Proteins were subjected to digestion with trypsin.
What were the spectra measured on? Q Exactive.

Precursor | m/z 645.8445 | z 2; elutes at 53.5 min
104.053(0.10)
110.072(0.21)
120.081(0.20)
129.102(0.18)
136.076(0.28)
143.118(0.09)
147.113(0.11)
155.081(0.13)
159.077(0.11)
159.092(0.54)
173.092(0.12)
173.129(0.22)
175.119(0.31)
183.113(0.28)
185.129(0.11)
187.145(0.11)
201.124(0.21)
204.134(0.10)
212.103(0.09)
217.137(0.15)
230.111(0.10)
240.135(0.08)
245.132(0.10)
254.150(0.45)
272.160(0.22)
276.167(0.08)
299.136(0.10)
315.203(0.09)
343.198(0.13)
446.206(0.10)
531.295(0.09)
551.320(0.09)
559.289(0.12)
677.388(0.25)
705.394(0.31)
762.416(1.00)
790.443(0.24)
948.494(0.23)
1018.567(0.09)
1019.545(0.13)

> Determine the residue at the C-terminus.
K (lysine).

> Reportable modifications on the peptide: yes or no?
No modification to report.

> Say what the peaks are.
{"imm(F)": 120.081, "y1-18": 129.102, "y1": 147.113, "SA internal": 159.077, "imm(W)": 159.092, "a2": 173.129, "b2-18": 183.113, "b2": 201.124, "y2": 204.134, "PN internal": 212.103, "b3-18": 254.150, "b3": 272.160, "PNS internal": 299.136, "a4": 315.203, "b4": 343.198, "PNSF internal": 446.206, "y5": 551.320, "PNSFL internal": 559.289, "y7": 762.416, "y8": 948.494}

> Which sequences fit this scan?
LSAAWPNSFLGK
Probability: 99%